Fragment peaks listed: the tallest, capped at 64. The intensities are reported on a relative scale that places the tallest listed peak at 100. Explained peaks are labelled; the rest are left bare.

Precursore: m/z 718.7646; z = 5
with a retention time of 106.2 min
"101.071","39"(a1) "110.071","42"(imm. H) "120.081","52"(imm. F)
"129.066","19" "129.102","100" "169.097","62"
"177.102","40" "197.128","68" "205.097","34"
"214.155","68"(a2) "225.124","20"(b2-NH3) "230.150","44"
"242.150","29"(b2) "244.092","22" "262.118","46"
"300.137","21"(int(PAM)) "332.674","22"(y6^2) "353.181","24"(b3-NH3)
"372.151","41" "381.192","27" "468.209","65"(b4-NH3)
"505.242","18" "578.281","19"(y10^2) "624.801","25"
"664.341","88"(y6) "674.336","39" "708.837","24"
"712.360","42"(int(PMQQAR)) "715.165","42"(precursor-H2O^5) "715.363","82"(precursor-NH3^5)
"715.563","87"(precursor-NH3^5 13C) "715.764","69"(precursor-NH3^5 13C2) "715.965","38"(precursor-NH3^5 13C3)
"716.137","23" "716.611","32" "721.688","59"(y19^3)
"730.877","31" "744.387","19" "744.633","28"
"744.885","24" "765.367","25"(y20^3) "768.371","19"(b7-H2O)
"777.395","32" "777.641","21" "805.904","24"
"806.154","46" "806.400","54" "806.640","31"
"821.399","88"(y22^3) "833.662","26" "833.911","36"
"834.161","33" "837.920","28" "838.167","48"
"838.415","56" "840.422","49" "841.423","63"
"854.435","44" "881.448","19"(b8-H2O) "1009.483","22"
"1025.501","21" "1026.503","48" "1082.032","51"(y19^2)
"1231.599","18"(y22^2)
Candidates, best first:
1. QIQDMLGLTKPAMPMQQARPAQPQEHPFASSR - 0.60
Measured neutral mass: 3588.787 Da

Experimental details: The sample was obtained from Homo sapiens. Protein cleavage by trypsin. Precursor fragmentation: HCD.